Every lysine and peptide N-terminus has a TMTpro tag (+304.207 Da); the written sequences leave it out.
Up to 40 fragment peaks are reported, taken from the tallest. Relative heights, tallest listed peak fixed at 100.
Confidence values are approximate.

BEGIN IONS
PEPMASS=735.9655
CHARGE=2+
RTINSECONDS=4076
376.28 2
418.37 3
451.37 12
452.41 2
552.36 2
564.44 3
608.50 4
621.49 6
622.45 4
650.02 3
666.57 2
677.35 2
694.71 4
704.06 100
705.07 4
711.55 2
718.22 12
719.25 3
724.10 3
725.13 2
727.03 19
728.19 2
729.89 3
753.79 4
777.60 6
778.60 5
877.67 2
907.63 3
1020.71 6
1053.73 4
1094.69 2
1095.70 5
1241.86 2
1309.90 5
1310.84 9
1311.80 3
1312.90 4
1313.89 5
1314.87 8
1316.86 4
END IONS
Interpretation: LTM[+15.9949]QLIK, 0.98
Modifications: oxidation on M3
Error: +1.9 ppm
Backbone bonds with an ion: 4 of 6
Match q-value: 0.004
Source protein: Protein Peter pan (ppan, Q9VDE5)
Taxon: Drosophila melanogaster
Stretches of unproven order: T2-M3, Q4-L5
Labelled peaks: 451.37 y1 +K, 564.44 y2 +I, 1053.73 y6, 418.37 b1 +L, 666.57 b3 +TM[+15.9949], 907.63 b5 +QL, 1020.71 b6 +I, 777.60 b4-NH3, 727.03 precursor-H2O^2, 452.41 y1 iso1

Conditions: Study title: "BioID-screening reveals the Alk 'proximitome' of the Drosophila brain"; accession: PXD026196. The sample was obtained from Drosophila melanogaster. Conditions of this sample: material: larval brain; extract: streptavidin pull-down of biotinylated proteins. Digestion enzyme: trypsin. Spectra from Orbitrap Fusion Lumos, fragmentation method CID. Fragments were measured at unit resolution, so match them within 0.5 m/z.